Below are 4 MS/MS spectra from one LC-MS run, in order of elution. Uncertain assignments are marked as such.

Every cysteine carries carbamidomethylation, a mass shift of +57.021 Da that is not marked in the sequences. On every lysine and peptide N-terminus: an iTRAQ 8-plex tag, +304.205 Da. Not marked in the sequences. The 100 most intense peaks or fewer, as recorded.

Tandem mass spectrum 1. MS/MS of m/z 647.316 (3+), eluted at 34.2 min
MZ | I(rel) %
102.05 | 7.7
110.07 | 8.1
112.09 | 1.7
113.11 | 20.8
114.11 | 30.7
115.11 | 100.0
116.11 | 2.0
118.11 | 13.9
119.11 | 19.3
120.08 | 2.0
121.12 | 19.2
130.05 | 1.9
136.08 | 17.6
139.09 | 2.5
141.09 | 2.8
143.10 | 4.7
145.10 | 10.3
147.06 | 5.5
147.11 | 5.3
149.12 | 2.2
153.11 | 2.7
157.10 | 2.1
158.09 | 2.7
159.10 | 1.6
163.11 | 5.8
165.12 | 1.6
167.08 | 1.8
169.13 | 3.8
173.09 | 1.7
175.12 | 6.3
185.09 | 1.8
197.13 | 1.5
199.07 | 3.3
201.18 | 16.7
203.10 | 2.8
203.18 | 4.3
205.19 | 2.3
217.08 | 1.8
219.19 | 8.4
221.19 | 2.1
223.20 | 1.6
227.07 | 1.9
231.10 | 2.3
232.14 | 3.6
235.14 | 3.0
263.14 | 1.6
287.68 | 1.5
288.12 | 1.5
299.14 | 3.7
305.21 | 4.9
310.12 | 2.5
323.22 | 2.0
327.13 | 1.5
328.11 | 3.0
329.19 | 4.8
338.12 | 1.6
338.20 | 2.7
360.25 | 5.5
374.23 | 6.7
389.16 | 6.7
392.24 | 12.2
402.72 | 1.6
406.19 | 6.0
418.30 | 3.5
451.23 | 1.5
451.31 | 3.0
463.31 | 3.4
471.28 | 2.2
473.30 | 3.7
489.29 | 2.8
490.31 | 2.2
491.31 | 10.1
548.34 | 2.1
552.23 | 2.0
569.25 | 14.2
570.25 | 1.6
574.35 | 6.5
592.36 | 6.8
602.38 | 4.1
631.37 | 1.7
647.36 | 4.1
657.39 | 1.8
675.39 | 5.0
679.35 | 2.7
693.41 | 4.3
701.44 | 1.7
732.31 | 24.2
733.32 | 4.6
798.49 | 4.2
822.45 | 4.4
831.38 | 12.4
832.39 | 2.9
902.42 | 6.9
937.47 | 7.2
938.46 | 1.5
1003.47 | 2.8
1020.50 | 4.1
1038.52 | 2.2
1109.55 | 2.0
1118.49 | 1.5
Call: no confident match

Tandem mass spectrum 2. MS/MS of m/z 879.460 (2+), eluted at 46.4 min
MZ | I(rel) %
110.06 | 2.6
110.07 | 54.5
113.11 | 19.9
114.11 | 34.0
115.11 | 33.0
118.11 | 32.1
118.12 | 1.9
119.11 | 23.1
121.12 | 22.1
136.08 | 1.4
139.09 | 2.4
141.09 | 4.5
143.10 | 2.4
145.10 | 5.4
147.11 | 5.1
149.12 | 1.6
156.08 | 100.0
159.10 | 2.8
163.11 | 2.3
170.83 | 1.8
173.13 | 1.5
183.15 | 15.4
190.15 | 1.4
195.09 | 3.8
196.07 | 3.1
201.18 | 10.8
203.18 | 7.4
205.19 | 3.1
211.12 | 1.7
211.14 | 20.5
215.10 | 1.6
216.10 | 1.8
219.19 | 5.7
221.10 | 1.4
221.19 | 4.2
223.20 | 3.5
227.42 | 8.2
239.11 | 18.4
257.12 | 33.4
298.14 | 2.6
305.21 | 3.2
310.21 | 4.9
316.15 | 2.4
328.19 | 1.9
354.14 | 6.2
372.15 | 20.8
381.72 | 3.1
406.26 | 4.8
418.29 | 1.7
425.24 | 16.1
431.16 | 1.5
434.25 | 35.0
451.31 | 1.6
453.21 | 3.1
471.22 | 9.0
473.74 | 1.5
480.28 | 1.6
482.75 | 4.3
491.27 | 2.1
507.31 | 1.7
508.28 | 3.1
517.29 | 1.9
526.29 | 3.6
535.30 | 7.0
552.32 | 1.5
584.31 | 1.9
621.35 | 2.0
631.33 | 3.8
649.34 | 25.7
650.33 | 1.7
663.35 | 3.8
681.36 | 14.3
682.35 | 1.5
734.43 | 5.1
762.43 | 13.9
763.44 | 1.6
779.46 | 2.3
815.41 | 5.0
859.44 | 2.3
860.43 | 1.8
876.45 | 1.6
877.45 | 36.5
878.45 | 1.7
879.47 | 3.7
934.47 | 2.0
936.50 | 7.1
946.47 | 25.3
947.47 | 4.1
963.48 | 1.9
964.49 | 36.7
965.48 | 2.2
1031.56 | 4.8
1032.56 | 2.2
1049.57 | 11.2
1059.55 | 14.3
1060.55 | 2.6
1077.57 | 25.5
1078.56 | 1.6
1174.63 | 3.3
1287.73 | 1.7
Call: ETNLDSLPLVDTH
Match probability: 99%
Theoretical neutral mass: 1756.9150 Da | Organism: Capra hircus | Residues whose order the peaks leave open: none
Fragment annotation:
110.07 imm. H
113.11 reporter
114.11 reporter
115.11 reporter
118.11 reporter
118.12 reporter
119.11 reporter
121.12 reporter
156.08 y1
183.15 int(LP-CO)
211.14 int(LP)
215.10 int(VD)
216.10 int(TN)
239.11 y2-H2O
257.12 y2
310.21 int(PLV)
328.19 int(LVD)
354.14 y3-H2O
372.15 y3
406.26 a1
425.24 int(PLVD)
434.25 b1
453.21 y4-H2O
471.22 y4
507.31 a2
517.29 b2-H2O
526.29 int(PLVDT)
535.30 b2
584.31 y5
621.35 a3
631.33 b3-H2O
649.34 b3
663.35 y6-H2O
681.36 y6
734.43 a4
762.43 b4
763.44 b4 isotope
859.44 b5-H2O
860.43 b5-NH3
877.45 b5
878.45 b5 isotope
879.47 parent++
936.50 a6
946.47 b6-H2O
947.47 b6-H2O isotope
964.49 b6
965.48 b6 isotope
1049.57 a7
1059.55 b7-H2O
1060.55 b7-H2O isotope
1077.57 b7
1078.56 b7 isotope
1174.63 b8
1287.73 b9

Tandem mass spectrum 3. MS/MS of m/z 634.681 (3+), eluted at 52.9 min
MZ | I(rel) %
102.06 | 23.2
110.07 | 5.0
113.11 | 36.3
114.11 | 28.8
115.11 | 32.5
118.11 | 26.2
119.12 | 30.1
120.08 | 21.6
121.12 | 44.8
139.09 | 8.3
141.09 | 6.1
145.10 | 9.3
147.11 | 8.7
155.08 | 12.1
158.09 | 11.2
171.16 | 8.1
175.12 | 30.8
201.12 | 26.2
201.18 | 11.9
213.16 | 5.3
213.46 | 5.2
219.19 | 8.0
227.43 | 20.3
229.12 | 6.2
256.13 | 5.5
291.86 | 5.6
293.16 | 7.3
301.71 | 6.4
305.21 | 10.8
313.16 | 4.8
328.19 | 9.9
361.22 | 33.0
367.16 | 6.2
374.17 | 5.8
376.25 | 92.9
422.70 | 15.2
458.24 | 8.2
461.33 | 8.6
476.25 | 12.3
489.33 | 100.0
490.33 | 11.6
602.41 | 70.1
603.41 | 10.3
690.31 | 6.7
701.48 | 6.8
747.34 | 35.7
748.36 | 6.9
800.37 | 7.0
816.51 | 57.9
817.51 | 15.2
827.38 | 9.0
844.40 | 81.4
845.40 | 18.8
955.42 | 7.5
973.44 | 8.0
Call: AILVDLEPGT[Dehydrated]MDSVR
Match probability: 80%
Also possible: AILVDLEPGTMD[Dehydrated]SVR [5%]; none of these [15%]
Localization is not certain.
Fragment annotation for the first candidate:
102.06 imm. E
113.11 reporter
114.11 reporter
115.11 reporter
118.11 reporter
119.12 reporter
121.12 reporter
155.08 int(PG)
158.09 y1-NH3
175.12 y1
201.12 int(DL-CO)
213.16 int(LV)
229.12 int(DL)
305.21 tag ion
328.19 int(LVD)
361.22 y3
367.16 int(EPGT[Dehydrated])
374.17 y7++
376.25 b1
422.70 y8++
458.24 y4-H2O
461.33 a2
476.25 y4
489.33 b2
490.33 b2 isotope
602.41 b3
603.41 b3 isotope
690.31 y6
701.48 b4
747.34 y7
816.51 b5
817.51 b5 isotope
827.38 y8-NH3
844.40 y8
845.40 y8 isotope
955.42 y9-H2O
973.44 y9

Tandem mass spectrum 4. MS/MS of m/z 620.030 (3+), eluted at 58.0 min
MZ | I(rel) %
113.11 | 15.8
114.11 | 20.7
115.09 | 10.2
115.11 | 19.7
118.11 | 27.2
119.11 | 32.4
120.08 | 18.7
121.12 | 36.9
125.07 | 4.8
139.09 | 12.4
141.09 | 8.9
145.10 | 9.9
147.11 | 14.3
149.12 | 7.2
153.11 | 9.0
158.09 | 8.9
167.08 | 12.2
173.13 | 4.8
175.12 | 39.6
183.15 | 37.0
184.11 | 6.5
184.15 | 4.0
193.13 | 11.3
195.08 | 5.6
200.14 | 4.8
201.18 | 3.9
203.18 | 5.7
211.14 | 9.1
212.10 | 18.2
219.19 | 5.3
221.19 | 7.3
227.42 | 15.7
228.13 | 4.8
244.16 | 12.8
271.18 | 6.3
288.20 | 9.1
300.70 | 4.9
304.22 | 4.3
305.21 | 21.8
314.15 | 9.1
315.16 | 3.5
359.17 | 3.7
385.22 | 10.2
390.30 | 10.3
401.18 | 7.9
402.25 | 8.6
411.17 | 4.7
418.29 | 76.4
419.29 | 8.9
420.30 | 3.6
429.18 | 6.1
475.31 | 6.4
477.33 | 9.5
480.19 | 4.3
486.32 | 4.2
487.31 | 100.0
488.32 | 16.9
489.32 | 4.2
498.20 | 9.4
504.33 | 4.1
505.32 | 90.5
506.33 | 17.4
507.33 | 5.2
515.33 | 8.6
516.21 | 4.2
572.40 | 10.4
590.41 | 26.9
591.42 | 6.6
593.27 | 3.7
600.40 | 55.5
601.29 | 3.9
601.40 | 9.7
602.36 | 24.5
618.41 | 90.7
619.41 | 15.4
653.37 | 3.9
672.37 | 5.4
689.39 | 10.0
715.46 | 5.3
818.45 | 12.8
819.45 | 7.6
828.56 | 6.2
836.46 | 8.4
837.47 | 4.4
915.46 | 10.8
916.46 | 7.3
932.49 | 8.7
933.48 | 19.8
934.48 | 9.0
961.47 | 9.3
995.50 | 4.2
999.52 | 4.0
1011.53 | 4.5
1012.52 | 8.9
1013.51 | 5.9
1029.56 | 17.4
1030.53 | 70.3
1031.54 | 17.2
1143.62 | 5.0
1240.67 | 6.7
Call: ISLPLPN[Ammonia-loss]FSSLNLR
Match probability: 75%
Also possible: none of these [25%]
Fragment annotation:
113.11 reporter
114.11 reporter
115.11 reporter
118.11 reporter
119.11 reporter
121.12 reporter
158.09 y1-NH3
167.08 int(PN[Ammonia-loss]-CO)
175.12 y1
183.15 int(LP-CO)
184.15 int(LP-CO) isotope
195.08 int(PN[Ammonia-loss])
200.14 int(LN-CO)
211.14 int(LP)
228.13 int(LN)
271.18 y2-NH3
288.20 y2
385.22 y3-NH3
390.30 a1
402.25 y3
418.29 b1
419.29 b1 isotope
477.33 a2
487.31 b2-H2O
488.32 b2-H2O isotope
489.32 b2-H2O 2nd isotope
505.32 b2
506.33 b2 isotope
507.33 b2 2nd isotope
515.33 y4
516.21 int(PN[Ammonia-loss]FSS)
590.41 a3
591.42 a3 isotope
600.40 b3-H2O
601.40 b3-H2O isotope
602.36 y5
618.41 b3
619.41 b3 isotope
672.37 y6-NH3
689.39 y6
715.46 b4
818.45 y7-H2O
819.45 y7-H2O isotope
828.56 b5
836.46 y7
837.47 y7 isotope
915.46 y8-H2O
916.46 y8-H2O isotope
933.48 y8
934.48 y8 isotope
1012.52 y9-H2O
1013.51 y9-NH3
1030.53 y9
1031.54 y9 isotope
1143.62 y10
1240.67 y11

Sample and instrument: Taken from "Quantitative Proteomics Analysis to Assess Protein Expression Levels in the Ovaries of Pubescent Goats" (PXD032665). organism=Capra hircus. Recorded for this sample: strain: Anhui white goat; material: ovary; itraq mix: prepubertal and pubertal ovaries. enzyme=trypsin. The mass spectrometer was Q Exactive HF.